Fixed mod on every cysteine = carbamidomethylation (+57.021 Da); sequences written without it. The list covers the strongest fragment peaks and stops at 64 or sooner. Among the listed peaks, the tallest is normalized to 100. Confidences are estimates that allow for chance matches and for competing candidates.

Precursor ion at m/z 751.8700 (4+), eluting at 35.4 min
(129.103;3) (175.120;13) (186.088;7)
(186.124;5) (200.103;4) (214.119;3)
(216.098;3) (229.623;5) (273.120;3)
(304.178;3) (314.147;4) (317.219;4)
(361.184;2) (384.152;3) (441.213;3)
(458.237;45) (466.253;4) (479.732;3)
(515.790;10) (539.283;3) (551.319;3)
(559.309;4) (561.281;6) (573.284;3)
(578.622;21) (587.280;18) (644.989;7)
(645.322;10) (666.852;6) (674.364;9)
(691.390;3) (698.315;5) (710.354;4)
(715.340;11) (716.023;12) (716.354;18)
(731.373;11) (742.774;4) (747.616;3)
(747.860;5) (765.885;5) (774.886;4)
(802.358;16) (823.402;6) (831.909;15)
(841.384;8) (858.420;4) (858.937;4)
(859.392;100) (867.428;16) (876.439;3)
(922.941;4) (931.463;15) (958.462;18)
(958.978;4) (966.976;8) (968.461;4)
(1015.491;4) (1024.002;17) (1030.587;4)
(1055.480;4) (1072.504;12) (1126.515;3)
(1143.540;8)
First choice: FRGAELKEVSSQESNAQANVGSQEPADR
Match probability: 99%
Molecular formula: C123H198N40O48; Calculated monoisotopic mass: 3003.4282 Da; Precursor mass error: +7.5 ppm; Share of listed intensity explained: 87%; Backbone bonds with an ion: 20 of 27; Organism: Homo sapiens; Residues whose order the peaks leave open: F1-R2, G3-E5, K7-E8, S11-Q12, G21-S22, A26-D27
Fragment ions:
ion	m/z
y1	175.12
NA internal	186.09
NV-CO internal	186.12
AQ internal	200.10
NV internal	214.12
SQ internal	216.10
y4++	229.62
y2-NH3	273.12
b2	304.18
NAQ internal	314.15
y3	361.18
y4-NH3	441.21
y4	458.24
b8++	466.25
y9++	479.73
b9++	515.79
b10++	559.31
b5	561.28
b16+++	578.62
y5	587.28
b18+++	644.99
b18+++ isotope	645.32
b12++	666.85
b6	674.36
y6-NH3	698.32
y6	715.34
b20+++	716.02
b20+++ isotope	716.35
b13++	731.37
p-NH3++++	747.62
b14-H2O++	765.89
b14++	774.89
b15-NH3++	823.40
b15++	831.91
y8-H2O	841.38
y8	859.39
b16++	867.43
b17-NH3++	922.94
b17++	931.46
y9	958.46
b18++	966.98
b19-NH3++	1015.49
b19++	1024.00
y10-NH3	1055.48
y10	1072.50
y11-NH3	1126.52
y11	1143.54

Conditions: The sample derives from Homo sapiens. The peptides result from digestion with trypsin. The spectra were recorded with HCD fragmentation.